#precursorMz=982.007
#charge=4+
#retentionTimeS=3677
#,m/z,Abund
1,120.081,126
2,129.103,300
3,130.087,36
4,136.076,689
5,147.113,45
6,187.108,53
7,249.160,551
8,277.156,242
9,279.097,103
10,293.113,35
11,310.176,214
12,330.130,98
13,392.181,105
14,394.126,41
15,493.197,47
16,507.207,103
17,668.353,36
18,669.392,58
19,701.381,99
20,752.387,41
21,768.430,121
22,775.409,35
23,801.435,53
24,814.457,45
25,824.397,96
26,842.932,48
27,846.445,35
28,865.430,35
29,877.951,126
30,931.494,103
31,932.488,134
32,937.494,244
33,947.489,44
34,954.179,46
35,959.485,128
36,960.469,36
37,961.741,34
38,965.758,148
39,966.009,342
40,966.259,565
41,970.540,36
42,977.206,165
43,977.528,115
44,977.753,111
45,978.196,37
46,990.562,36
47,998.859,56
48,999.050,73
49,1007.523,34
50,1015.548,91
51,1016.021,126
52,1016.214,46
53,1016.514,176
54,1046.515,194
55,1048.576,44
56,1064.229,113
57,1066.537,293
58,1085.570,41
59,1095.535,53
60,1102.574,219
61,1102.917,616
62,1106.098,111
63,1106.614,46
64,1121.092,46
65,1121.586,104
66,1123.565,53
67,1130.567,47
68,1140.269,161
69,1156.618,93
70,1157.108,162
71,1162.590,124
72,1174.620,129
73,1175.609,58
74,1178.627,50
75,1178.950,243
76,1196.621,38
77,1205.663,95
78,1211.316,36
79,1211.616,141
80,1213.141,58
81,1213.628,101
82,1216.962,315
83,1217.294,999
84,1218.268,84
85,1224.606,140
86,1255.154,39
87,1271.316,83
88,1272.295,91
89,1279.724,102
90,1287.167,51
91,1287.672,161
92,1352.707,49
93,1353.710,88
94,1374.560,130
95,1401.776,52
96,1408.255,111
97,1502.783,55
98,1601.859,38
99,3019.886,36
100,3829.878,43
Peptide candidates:
1. LYDDIDFDIEEFAKDVGAQILLHSHKKDILMHR, good
Observed mass: 3923.999 Da | Order not shown by the fragments: F7-I9, E10-F12, A13-K14, D15-V16, A18-I20, H23-D28, I29-R33
Peaks accounted for: 1217.29 y31^3+ isotope, 136.08 imm(Y), 1102.92 y28^3+ isotope, 249.16 a2, 1216.96 y31^3+, 277.16 b2, 1102.57 y28^3+, 1140.27 y29^3+, 120.08 imm(F), 1064.23 y27^3+, 977.75 p-NH3^4+, 1106.10 y19^2+, 1408.26 y24^2+, 392.18 b3, 507.21 b4, 701.38 y11^2+, 1205.66 y21^2+, 1271.32 y32^3+, 999.05 y17^2+, 669.39 y5, 1401.78 y11, 1178.63 y30^3+, 814.46 y13^2+, 394.13 int(YDD), 970.54 y16^2+, 990.56 y17-NH3^2+

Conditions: The specimen is from Homo sapiens. Proteolytic enzyme: trypsin. Precursors were fragmented using HCD.